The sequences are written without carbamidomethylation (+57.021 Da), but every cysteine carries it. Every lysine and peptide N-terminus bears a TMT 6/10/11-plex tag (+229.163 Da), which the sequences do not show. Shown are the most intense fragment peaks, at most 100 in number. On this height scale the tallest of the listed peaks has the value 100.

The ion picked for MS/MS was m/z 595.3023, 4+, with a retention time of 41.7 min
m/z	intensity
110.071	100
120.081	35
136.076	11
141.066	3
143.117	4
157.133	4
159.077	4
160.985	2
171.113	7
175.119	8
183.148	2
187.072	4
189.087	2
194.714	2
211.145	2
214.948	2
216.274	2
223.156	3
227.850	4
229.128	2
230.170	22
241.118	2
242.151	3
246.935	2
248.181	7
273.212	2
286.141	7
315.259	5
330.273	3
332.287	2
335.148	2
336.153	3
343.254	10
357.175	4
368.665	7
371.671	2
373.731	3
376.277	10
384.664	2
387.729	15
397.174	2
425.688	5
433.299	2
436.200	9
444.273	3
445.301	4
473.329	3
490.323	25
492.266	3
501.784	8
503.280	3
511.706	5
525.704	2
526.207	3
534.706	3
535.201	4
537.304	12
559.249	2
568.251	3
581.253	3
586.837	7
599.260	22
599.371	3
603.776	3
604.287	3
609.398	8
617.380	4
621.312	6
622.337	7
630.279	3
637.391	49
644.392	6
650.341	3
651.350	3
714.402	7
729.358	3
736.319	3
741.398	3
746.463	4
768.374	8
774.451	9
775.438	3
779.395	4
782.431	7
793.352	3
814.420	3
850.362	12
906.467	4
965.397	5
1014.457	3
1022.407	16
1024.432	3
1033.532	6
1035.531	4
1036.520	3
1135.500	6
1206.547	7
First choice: IFFHLN[Deamidated]AVALGDGGHYTCR [98%]
Mods: deamidation on N6
Chemical formula: C105[13C]4H161N28[15N]O29S
Error: -1.7 ppm
Explained intensity: 71%
Fragment matches:
m/z 110.071: immonium H
m/z 120.081: immonium F
m/z 136.076: immonium Y
m/z 143.117: internal-AV-CO
m/z 159.077: internal-N[Deamidated]A-CO
m/z 171.113: internal-AV
m/z 175.119: y(1)
m/z 187.072: internal-N[Deamidated]A
m/z 230.170: intact tag
m/z 242.151: internal-AVA
m/z 286.141: internal-N[Deamidated]AV
m/z 315.259: a(1)
m/z 335.148: y(2)
m/z 343.254: b(1)
m/z 357.175: internal-N[Deamidated]AVA
m/z 368.665: y(5)++
m/z 387.729: b(4)++
m/z 397.174: y(6)++
m/z 425.688: y(7)++
m/z 436.200: y(3)
m/z 444.273: b(5)++
m/z 490.323: b(2)
m/z 501.784: b(6)++
m/z 511.706: y(9)++
m/z 537.304: b(7)++
m/z 559.249: y(10)-H2O++
m/z 568.251: y(10)++
m/z 581.253: y(4)-H2O
m/z 586.837: b(8)++
m/z 599.260: y(4)
m/z 603.776: y(11)++
m/z 609.398: a(3)
m/z 637.391: b(3)
m/z 736.319: y(5)
m/z 774.451: b(4)
m/z 793.352: y(6)
m/z 850.362: y(7)
m/z 965.397: y(8)
m/z 1022.407: y(9)
m/z 1135.500: y(10)
m/z 1206.547: y(11)

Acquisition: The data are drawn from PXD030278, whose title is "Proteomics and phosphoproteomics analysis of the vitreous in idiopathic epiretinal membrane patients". Species: Homo sapiens. Experimental condition: material: vitreous humor. Proteins were subjected to digestion with trypsin. These are HCD spectra acquired on Orbitrap Exploris 480.